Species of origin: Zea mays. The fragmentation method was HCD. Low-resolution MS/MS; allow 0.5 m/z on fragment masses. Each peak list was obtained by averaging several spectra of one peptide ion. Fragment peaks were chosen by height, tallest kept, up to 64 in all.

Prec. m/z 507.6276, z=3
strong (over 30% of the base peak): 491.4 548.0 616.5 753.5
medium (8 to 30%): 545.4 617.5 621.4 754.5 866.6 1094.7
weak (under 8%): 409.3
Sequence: EALILDLHAVEAVK
How sure: 90%
Mods: none | Chemical formula: C69H117N17O21 | Matched intensity: 97% | Bond coverage: 6 of 13
Ions assigned:
mz,ion
409.3,b4-18
491.4,y9^2
545.4,y5
548.0,y10^2
616.5,y6
617.5,y6 isotope
753.5,y7
754.5,y7 isotope
866.6,y8
1094.7,y10